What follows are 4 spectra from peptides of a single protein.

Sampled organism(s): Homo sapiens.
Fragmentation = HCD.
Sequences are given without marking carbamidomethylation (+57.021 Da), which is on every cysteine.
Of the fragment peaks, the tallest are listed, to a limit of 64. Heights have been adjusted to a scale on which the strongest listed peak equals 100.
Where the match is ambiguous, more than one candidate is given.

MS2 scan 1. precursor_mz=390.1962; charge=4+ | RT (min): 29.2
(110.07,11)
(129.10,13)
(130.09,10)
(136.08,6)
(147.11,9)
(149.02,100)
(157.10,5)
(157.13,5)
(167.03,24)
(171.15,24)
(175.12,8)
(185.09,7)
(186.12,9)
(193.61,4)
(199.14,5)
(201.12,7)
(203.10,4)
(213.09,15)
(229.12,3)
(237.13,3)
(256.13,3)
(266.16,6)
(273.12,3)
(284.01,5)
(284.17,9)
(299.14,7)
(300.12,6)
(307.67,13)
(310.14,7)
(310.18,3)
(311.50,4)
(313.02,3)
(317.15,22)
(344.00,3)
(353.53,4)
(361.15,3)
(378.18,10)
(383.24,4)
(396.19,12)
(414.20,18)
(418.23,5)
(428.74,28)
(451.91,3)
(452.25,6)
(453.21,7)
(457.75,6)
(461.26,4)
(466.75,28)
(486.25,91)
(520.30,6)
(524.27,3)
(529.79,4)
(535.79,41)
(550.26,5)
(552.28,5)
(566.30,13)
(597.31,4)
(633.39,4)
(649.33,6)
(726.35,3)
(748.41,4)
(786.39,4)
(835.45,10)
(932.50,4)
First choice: TTGGPPDPSDIHVHK (confidence 0.99)
Explained peaks: 110.07 is imm(H), 129.10 is y1-H2O, 130.09 is y1-NH3, 147.11 is y1, 185.09 is b2-H2O, 203.10 is b2, 266.16 is y2-H2O, 284.17 is y2, 299.14 is b4-H2O, 300.12 is int(DPS), 310.14 is int(PPD), 311.50 is y8^3, 317.15 is b4, 383.24 is y3, 396.19 is b5-H2O, 414.20 is b5, 418.23 is y7^2, 453.21 is int(SDIH), 457.75 is y8-H2O^2, 466.75 is y8^2, 486.25 is y14^3, 520.30 is y4, 550.26 is int(PSDIH), 633.39 is y5, 649.33 is int(PSDIHV), 748.41 is y6, 835.45 is y7, 932.50 is y8

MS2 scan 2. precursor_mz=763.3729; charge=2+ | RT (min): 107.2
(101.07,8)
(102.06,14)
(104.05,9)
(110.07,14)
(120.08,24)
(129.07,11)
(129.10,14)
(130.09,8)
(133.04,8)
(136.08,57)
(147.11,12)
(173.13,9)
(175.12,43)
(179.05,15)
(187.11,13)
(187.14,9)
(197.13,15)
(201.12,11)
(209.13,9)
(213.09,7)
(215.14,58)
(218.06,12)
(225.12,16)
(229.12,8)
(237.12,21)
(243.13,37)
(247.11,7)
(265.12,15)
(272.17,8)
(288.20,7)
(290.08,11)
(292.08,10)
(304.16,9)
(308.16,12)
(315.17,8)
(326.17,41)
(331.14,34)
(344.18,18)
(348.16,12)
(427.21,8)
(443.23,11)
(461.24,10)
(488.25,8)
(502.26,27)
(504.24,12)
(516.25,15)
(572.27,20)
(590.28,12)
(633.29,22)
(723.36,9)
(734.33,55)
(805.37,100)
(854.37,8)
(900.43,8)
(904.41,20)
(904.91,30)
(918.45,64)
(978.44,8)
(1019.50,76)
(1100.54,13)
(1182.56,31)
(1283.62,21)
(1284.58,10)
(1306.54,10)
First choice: ELTYTLATEEAER (confidence 0.99)
Explained peaks: 102.06 is a1, 136.08 is imm(Y), 175.12 is y1, 215.14 is a2, 225.12 is b2-H2O, 237.12 is int(TY-CO), 243.13 is b2, 247.11 is int(TY-H2O), 265.12 is int(TY), 304.16 is y2, 326.17 is b3-H2O, 344.18 is b3, 504.24 is y4, 590.28 is b5-H2O, 734.33 is y6, 805.37 is y7, 918.45 is y8, 1019.50 is y9, 1182.56 is y10, 1283.62 is y11

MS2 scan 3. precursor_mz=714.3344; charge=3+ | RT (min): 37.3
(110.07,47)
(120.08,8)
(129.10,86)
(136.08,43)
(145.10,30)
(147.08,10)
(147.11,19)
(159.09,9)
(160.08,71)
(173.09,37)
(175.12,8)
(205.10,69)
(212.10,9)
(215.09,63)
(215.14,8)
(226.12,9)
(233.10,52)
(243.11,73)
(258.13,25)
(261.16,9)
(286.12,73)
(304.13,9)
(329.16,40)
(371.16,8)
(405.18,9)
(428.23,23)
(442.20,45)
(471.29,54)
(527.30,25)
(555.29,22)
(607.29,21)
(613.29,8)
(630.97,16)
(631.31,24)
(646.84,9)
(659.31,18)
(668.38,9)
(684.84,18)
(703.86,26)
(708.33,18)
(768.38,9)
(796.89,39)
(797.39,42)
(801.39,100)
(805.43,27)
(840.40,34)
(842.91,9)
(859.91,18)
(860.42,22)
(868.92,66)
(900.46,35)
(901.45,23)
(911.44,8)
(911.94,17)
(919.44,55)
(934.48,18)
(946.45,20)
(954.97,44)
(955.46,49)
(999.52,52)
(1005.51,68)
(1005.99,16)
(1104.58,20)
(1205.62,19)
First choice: MTATGSGENSTVAEHLIAQHS (confidence 0.99)
Explained peaks: 110.07 is imm(H), 145.10 is int(TA-CO), 173.09 is int(TA), 205.10 is a2, 215.09 is b2-H2O, 233.10 is b2, 243.11 is y2, 286.12 is b3-H2O, 304.13 is b3, 371.16 is y3, 405.18 is b4, 442.20 is y4, 555.29 is y5, 646.84 is y12^2, 668.38 is y6, 703.86 is y13^2, 708.33 is precursor-H2O^3, 768.38 is y14^2, 796.89 is y15^2, 797.39 is y15^2 M+1, 805.43 is y7, 840.40 is y16^2, 859.91 is y17-H2O^2, 860.42 is y17-H2O^2 M+1, 868.92 is y17^2, 919.44 is y18^2, 934.48 is y8, 946.45 is y19-NH3^2, 954.97 is y19^2, 1005.51 is y9, 1104.58 is y10, 1205.62 is y11

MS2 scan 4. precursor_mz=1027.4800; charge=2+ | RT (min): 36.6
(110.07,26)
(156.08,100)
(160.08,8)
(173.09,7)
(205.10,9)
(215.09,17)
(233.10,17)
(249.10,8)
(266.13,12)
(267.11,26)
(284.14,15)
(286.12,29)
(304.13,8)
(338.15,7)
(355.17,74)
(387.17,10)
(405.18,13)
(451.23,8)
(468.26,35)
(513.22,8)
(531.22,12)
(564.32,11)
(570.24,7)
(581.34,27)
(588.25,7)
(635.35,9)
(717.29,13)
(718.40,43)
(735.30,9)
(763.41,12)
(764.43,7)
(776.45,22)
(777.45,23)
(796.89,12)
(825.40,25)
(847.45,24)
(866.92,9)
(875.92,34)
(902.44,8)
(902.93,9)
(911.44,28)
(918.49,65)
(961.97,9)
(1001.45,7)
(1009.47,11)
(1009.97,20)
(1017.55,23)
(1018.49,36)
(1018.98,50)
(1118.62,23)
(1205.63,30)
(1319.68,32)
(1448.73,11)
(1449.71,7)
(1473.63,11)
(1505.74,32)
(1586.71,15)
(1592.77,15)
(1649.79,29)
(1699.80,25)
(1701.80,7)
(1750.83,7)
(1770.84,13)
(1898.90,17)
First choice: MTATGSGENSTVAEHLIAQH (confidence 0.99)
Explained peaks: 110.07 is imm(H), 156.08 is y1, 173.09 is int(TA), 205.10 is a2, 215.09 is b2-H2O, 233.10 is b2, 266.13 is y2-H2O, 267.11 is y2-NH3, 284.14 is y2, 286.12 is b3-H2O, 304.13 is b3, 338.15 is y3-NH3, 355.17 is y3, 387.17 is b4-H2O, 405.18 is b4, 451.23 is y4-NH3, 468.26 is y4, 531.22 is b6-H2O, 564.32 is y5-NH3, 581.34 is y5, 588.25 is b7-H2O, 717.29 is b8-H2O, 718.40 is y6, 735.30 is b8, 796.89 is y15^2, 825.40 is y16^2, 847.45 is y7, 866.92 is y17-H2O^2, 875.92 is y17^2, 902.44 is y18-H2O^2, 902.93 is y18-NH3^2, 911.44 is y18^2, 918.49 is y8, 961.97 is y19^2, 1017.55 is y9, 1018.49 is precursor-H2O^2, 1018.98 is precursor-NH3^2, 1205.63 is y11, 1319.68 is y12, 1448.73 is y13, 1473.63 is b15, 1505.74 is y14, 1586.71 is b16, 1592.77 is y15, 1649.79 is y16, 1699.80 is b17, 1750.83 is y17, 1770.84 is b18, 1898.90 is b19

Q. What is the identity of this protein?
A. COP9 signalosome complex subunit 6 (COPS6, Q7L5N1).

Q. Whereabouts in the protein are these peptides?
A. TTGGPPDPSDIHVHK (126-140), ELTYTLATEEAER (185-197), MTATGSGENSTVAEHLIAQH (206-225), MTATGSGENSTVAEHLIAQHS (206-226).

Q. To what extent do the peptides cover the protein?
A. Coverage by residue: 49 of 327 (15%).